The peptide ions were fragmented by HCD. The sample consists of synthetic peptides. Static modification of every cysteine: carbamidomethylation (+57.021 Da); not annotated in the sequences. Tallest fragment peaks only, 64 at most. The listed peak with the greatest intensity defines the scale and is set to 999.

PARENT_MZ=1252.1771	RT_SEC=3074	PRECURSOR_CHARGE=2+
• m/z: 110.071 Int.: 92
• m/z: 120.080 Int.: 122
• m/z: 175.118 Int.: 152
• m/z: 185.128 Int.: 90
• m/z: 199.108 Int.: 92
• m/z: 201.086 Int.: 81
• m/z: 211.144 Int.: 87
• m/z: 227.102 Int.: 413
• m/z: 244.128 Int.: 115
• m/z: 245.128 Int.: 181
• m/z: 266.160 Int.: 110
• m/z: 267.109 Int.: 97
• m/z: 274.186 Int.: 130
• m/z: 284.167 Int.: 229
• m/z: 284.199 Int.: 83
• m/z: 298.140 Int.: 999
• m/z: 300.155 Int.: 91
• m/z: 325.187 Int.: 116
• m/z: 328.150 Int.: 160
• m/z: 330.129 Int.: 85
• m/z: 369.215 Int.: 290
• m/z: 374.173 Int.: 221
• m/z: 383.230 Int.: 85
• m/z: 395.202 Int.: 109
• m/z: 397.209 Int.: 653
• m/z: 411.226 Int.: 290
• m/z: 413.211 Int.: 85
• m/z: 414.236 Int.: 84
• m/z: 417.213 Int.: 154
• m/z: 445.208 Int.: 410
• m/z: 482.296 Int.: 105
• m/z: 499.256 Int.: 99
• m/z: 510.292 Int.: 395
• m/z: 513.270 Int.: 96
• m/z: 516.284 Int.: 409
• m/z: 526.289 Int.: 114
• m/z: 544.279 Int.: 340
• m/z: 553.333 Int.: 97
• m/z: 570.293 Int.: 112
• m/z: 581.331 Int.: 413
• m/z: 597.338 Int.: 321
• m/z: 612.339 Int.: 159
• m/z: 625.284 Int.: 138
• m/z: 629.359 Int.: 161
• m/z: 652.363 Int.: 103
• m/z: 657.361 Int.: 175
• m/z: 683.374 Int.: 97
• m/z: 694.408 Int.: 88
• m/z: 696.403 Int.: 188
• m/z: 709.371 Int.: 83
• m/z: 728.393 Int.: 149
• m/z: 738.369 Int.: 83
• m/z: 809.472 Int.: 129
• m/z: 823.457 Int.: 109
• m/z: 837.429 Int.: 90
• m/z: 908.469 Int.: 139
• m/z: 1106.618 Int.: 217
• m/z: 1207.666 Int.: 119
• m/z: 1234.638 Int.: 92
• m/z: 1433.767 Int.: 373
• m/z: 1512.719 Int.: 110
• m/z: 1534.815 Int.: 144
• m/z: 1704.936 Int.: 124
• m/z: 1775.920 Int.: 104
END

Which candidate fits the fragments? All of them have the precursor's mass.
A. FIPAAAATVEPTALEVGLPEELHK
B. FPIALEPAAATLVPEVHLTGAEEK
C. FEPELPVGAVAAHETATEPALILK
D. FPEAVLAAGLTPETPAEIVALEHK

Best fit: D

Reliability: 99%
Annotation: 110.071: imm(H) | 120.080: imm(F) | 245.128: b2 | 266.160: y2-H2O | 284.167: y2 | 284.199: int AVL | 298.140: int PEA | 300.155: int EAV | 328.150: int TPE | 369.215: int GLTP | 374.173: b3 | 395.202: y3-H2O | 397.209: int PEAV | 411.226: int PAEI | 413.211: y3 | 417.213: a4 | 445.208: b4 | 510.292: int PEAVL | 516.284: a5 | 526.289: y4 | 544.279: b5 | 581.331: int PEAVLA | 597.338: y5 | 625.284: int PETPAE | 657.361: b6 | 696.403: y6 | 728.393: b7 | 809.472: y7 | 1106.618: y10 | 1207.666: y11 | 1433.767: y13 | 1534.815: y14 | 1704.936: y16 | 1775.920: y17